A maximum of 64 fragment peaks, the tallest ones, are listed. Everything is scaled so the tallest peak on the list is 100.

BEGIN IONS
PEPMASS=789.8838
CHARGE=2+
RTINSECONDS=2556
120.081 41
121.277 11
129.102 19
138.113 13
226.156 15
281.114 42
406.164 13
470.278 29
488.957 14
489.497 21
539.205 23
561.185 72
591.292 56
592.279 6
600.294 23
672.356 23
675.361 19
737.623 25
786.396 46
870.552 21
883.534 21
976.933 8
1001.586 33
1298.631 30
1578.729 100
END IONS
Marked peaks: [(281.11, "y2"), (470.28, "b4"), (672.36, "b6"), (786.40, "b7"), (600.29, "b11(2+)"), (1298.63, "b12"), (591.29, "b11-H2O(2+)"), (120.08, "imm(F)")]
Top hit: KNQVAMNPTNTVFD
Conf.: 0.90
Also possible: none close
Mods: none
Chemical formula: C67H107N19O23S
Theoretical neutral mass: 1577.7508 Da
Bond coverage: 5 of 13

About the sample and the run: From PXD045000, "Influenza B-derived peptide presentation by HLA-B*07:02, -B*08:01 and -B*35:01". Source organism: Homo sapiens. Recorded for this sample: strain: C1R.B*07:02; material: B-lymphoblastoid cells; genotype: transfected with HLA-B*07:02; treatment: uninfected; extract: HLA class I peptides immunopurified with W6/32 antibody; fraction: pool 5. Digestion: none; peptides measured without protease treatment. Data acquired on Q Exactive.